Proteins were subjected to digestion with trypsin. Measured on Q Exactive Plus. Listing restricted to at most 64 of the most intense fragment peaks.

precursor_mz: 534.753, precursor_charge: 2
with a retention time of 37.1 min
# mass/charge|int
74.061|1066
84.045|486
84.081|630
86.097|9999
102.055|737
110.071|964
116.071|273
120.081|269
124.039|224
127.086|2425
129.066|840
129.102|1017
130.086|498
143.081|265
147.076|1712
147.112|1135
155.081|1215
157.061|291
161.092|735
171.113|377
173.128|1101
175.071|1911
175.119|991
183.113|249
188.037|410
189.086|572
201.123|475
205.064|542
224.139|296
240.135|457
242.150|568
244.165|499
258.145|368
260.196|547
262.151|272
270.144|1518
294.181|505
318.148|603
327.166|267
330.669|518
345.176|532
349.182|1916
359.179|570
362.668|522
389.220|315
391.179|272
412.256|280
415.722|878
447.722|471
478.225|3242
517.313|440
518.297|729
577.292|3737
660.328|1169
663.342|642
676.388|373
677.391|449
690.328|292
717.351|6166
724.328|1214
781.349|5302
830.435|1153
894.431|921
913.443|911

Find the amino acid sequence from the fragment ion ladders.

Precursor: m/z 534.753; charge: 2+; neutral mass: 1067.491 Da.

Stepping through the y ions from the C-terminus, beginning from water plus a proton (19.018):
y1 175.119: +156.101 = R
y2 262.151: +87.032 = S
y3 349.182: +87.031 = S
y4 478.225: +129.043 = E
y5 577.292: +99.067 = V
y6 724.328: +147.036 = M(+15.99)
y7 781.349: +57.021 = G
y8 894.431: +113.082 = L/I
From the last y ion to the whole peptide (MH+): 174.07 = a gap consistent with S + S

Here is the b series, read from the N-terminus and starting from a proton (1.007):
b2 175.071: +174.064 = a gap consistent with S + S
b4 345.176: +170.105 = a mass that would fit A + V, or G + L/I

Putting the steps together: <174.064>LGM[Oxidation]VESSR. This is not a full sequence. L is written for L/I.

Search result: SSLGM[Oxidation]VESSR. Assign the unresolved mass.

SS weighs 174.064, for the gap of 174.064.
Calculated mass 1067.492 Da; observed 1067.491 Da.

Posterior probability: 0.99
Peak labels: 84.05 Imm-E-H2O; 86.10 Imm-L/I; 102.06 Imm-E; 147.08 a2; 157.06 b2-H2O; 171.11 internal LG; 173.13 internal SL-CO; 175.07 b2; 175.12 y1; 183.11 internal SL-H2O; 201.12 internal SL; 205.06 internal GM[Oxidation]; 240.14 internal SLG-H2O; 258.15 internal SLG; 262.15 y2; 270.14 b3-H2O; 318.15 internal LGM[Oxidation]; 327.17 b4-H2O; 330.67 y6-CH4SO 2+; 345.18 b4; 349.18 y3; 359.18 y7-CH4SO 2+; 362.67 y6 2+; 391.18 y7 2+; 415.72 y8-CH4SO 2+; 447.72 y8 2+; 478.23 y4; 577.29 y5; 660.33 y6-CH4SO; 717.35 y7-CH4SO; 724.33 y6; 781.35 y7; 830.44 y8-CH4SO; 894.43 y8